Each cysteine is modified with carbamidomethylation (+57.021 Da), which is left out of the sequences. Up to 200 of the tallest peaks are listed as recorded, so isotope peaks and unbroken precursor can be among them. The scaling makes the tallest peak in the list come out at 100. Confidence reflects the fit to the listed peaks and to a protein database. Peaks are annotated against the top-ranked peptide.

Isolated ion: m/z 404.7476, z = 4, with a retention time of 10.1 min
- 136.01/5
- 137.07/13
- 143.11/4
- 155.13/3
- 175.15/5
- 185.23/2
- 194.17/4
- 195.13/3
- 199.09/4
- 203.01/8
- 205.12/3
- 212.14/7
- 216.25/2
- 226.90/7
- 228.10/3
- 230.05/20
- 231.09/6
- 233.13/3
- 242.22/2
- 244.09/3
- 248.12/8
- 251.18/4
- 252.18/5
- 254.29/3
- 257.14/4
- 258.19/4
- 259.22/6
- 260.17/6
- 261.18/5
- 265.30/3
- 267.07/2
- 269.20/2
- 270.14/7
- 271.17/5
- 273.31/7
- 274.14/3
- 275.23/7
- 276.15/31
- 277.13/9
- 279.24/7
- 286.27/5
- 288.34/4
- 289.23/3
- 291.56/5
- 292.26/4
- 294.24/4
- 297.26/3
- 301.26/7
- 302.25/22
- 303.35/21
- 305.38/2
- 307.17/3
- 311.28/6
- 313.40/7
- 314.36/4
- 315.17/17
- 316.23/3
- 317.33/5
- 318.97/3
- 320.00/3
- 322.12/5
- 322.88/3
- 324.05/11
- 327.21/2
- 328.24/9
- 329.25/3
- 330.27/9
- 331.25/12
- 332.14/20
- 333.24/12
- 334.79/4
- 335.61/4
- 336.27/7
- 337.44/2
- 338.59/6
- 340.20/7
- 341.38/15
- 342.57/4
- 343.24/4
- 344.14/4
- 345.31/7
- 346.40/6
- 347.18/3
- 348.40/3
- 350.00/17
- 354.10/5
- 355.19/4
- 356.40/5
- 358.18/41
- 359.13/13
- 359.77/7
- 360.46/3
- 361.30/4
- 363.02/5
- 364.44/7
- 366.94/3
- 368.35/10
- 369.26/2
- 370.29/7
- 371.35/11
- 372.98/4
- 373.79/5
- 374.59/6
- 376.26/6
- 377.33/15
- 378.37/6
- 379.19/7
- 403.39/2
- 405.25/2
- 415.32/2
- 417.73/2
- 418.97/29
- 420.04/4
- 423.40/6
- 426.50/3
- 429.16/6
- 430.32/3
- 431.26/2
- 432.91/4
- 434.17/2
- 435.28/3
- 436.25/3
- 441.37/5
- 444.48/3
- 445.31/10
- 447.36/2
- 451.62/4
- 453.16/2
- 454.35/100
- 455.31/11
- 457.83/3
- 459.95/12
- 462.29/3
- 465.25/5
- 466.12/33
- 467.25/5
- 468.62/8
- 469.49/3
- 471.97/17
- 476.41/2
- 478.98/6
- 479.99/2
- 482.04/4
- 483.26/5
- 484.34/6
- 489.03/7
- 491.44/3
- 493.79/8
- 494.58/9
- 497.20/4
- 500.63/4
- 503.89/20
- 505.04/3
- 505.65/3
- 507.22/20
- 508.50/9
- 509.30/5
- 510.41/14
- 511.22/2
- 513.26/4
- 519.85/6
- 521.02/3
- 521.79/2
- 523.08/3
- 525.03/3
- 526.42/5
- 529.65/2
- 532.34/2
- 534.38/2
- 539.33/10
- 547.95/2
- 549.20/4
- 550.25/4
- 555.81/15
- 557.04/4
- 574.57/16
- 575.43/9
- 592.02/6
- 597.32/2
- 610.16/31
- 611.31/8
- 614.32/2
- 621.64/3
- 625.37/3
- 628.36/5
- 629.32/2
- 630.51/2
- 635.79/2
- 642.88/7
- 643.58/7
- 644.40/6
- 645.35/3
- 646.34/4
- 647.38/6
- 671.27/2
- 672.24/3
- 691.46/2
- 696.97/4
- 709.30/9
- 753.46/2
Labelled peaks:
y1-H2O 137.07
b2 203.01
b3 332.14
y8^2 or b9^2 418.97
y9^2 454.35
y10^2 503.89
y5 507.22
y15^3 510.41
y11^2 or b5 539.33
b6 610.16
b6 13C 611.31
b7 709.30
Putative peptide: SDEK(+8)AAVAGK(+8)K(+8)PVVGK(+8), near certain, 99%
Error: +0.1 ppm
Matched intensity: 20%
Cleavages seen: 6 of 15
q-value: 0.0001
Protein: Large ribosomal subunit protein uL4 (RPL4, P36578)
Location: 365-380
Protein's organism: Homo sapiens
Observed mass: 1614.961 Da
Residues whose order the peaks leave open: K4-A6, A8-K11, P12-K16

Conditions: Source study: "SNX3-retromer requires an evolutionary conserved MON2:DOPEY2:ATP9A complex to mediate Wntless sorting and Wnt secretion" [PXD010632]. Organism(s): Homo sapiens. Sample details: strain: RPE-1; material: cell lysate; extract: GFP nanotrap immunoprecipitation; silac channels: GFP (light), GFP-SNX3 (medium), GFP-SNX12 (heavy). The digesting enzyme was trypsin. Instrument = LTQ Orbitrap Velos; fragmentation = CID. Low-resolution MS/MS; allow 0.5 m/z on fragment masses.